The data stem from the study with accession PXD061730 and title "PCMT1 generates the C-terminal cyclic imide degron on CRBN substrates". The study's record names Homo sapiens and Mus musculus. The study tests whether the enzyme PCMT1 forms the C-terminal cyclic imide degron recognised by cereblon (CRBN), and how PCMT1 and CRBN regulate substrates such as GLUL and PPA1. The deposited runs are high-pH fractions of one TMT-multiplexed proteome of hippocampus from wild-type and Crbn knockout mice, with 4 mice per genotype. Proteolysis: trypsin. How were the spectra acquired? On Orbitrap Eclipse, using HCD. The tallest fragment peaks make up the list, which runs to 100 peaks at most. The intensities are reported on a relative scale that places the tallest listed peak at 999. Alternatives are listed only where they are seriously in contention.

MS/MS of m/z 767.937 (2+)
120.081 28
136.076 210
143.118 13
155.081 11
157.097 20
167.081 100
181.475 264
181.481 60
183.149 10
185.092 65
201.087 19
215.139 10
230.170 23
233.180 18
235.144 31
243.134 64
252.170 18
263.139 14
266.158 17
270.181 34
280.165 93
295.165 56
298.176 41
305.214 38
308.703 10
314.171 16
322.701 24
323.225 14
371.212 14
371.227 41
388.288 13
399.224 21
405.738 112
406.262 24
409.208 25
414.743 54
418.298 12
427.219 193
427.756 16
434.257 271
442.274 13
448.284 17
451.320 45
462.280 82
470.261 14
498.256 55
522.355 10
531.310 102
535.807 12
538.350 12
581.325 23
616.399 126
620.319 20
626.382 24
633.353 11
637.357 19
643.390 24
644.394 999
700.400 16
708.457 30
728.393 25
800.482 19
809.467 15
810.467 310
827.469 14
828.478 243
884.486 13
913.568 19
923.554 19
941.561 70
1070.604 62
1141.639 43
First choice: (tmtpro)-EPLPSLEAVYL (confident, 99%)
PTMs: a TMTpro tag on the N-terminus
Formula: C66[13C]7H116N12[15N]2O21
Backbone bonds with an ion: 8 of 10
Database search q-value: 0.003
Organism: Homo sapiens
Observed mass: 1533.859 Da
Cleavage: one end was not made by the enzyme
Order taken from the database: P4-S5, Y10-L11
Explained peaks: immonium Y 136.076, int. PS-CO 157.097, int. PS-H2O 167.081, int. PS 185.092, int. EA 201.087, int. LE-CO 215.139, int. VY-CO 235.144, int. LE 243.134, int. VY 263.139, int. LPS-H2O 280.165, y2 295.165, int. LPS 298.176, intact tag 305.214, int. LEA 314.171, a1 406.262, int. PSLE 427.219, b1 434.257, int. PSLEA 498.256, b2 531.310, a3 616.399, b3-H2O 626.382, int. PLPSLE 637.357, b3 644.394, a5 800.482, b5-H2O 810.467, b5 828.478, a6 913.568, b6-H2O 923.554, b6 941.561, b7 1070.604, b8 1141.639